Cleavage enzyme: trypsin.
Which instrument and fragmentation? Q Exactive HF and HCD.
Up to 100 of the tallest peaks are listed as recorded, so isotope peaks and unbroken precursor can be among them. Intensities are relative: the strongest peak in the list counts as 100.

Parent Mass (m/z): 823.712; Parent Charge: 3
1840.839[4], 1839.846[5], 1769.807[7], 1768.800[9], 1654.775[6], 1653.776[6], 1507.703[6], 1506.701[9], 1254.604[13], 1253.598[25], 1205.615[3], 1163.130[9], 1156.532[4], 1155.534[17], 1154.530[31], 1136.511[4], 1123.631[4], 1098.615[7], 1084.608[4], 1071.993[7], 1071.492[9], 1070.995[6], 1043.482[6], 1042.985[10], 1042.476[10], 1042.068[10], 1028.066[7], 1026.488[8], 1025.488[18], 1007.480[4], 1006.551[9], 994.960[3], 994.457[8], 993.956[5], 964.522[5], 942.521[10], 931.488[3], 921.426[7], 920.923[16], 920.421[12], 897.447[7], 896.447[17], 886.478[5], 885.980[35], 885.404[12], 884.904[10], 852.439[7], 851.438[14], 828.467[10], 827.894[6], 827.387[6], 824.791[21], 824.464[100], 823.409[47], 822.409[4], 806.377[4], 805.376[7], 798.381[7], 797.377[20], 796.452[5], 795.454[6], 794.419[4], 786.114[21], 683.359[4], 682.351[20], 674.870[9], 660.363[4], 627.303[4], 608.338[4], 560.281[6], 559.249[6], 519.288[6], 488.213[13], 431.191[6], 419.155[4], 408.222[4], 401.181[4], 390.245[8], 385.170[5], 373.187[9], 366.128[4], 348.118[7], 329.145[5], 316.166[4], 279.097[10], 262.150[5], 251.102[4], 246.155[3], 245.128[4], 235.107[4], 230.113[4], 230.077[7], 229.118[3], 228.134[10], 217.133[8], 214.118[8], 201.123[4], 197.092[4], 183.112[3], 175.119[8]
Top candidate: VNDGPFADFN(-nh3)GVVEEVDYEKSR [0.70]
Peak assignments:
m/z 175.119: y1
m/z 262.150: y2
m/z 390.245: y3
m/z 519.288: y4
m/z 682.351: y5
m/z 797.377: y6
m/z 896.447: y7
m/z 1025.488: y8
m/z 1154.530: y9
m/z 1253.598: y10
m/z 627.303: y10²⁺
m/z 1506.701: y13
m/z 1653.776: y14
m/z 827.387: y14²⁺
m/z 1768.800: y15
m/z 884.904: y15²⁺
m/z 1839.846: y16
m/z 920.421: y16²⁺
m/z 993.956: y17²⁺
m/z 1042.476: y18²⁺
m/z 1070.995: y19²⁺
m/z 214.118: b2
m/z 329.145: b3
m/z 1007.480: y8-H2O
m/z 1136.511: y9-H2O
m/z 197.092: b2-NH3
m/z 316.166: internal-PFA
m/z 373.187: internal-GPFA
m/z 401.181: internal-FN(-nh3)GV
m/z 431.191: internal-PFAD
m/z 683.359: y5 isotope
m/z 798.381: y6 isotope
m/z 827.894: y14²⁺ isotope
m/z 885.404: y15²⁺ isotope
m/z 897.447: y7 isotope
m/z 920.923: y16²⁺ isotope
m/z 921.426: y16²⁺ 2nd isotope
m/z 994.457: y17²⁺ isotope
m/z 994.960: y17²⁺ 2nd isotope
m/z 1026.488: y8 isotope
m/z 1042.985: y18²⁺ isotope
m/z 1043.482: y18²⁺ 2nd isotope
m/z 1071.492: y19²⁺ isotope
m/z 1071.993: y19²⁺ 2nd isotope
m/z 1155.534: y9 isotope
m/z 1156.532: y9 2nd isotope
m/z 1254.604: y10 isotope
m/z 1507.703: y13 isotope
m/z 1654.775: y14 isotope
m/z 1769.807: y15 isotope
m/z 1840.839: y16 isotope